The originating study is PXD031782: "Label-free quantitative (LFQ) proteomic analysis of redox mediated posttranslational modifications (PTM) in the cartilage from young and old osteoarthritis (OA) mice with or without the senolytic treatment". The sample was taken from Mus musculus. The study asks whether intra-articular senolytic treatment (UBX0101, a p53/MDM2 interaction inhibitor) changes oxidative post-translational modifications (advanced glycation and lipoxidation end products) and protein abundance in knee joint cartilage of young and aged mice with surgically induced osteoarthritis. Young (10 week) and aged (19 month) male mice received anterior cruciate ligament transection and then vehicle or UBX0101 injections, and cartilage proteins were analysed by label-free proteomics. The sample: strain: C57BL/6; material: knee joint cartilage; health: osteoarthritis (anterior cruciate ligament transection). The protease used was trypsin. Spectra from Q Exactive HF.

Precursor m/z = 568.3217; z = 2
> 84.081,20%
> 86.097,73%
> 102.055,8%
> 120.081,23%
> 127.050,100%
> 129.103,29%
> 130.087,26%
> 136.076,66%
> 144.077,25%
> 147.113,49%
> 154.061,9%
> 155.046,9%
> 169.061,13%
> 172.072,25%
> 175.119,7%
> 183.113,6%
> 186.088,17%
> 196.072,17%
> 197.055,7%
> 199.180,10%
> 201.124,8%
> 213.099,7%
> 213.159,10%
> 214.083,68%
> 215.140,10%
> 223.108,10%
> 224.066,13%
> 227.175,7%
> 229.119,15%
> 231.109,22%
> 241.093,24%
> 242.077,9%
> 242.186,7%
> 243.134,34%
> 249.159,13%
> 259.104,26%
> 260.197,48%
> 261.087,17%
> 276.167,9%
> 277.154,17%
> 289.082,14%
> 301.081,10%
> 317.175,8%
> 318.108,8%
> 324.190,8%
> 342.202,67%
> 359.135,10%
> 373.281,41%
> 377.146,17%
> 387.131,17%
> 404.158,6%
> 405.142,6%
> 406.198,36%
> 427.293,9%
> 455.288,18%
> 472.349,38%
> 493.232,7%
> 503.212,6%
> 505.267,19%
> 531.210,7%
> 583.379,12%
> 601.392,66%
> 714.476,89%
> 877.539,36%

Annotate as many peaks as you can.
147.113: y1+ +K, 260.197: y2+ +L, 373.281: y3+ +L, 472.349: y4+ +V, 601.392: y5+ +E, 714.476: y6+ +L, 877.539: y7+ +Y, 172.072: b1+ +[+57.0215]-N, 259.104: b2+ +S, 129.103: y1-H2O+, 130.087: y1-NH3+, 242.186: y2-H2O+, 583.379: y5-H2O+, 241.093: b2-H2O+, 242.077: b2-NH3+, 404.158: b3-H2O+, 405.142: b3-NH3+, 144.077: a1+, 231.109: a2+, 199.180: int. LL-CO, 201.124: int. EV-CO, 213.159: int. VL, 215.140: int. LE-CO, 227.175: int. LL, 229.119: int. EV, 243.134: int. LE, 249.159: int. YL-CO, 277.154: int. YL, 324.190: int. LEV-H2O, 342.202: int. LEV, 406.198: int. YLE, 455.288: int. LEVL, 493.232: int. SYLE, 505.267: int. YLEV, 84.081: immonium K-NH3, 86.097: immonium L/I, 102.055: immonium E, 136.076: immonium Y

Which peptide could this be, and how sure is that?
* [+57.0215]-NSYLEVLLK: 85%

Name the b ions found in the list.
b1 and b2.

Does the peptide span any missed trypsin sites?
The peptide contains none.

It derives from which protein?
Protein disulfide-isomerase A6 (Pdia6, Q922R8), residues 314 to 322.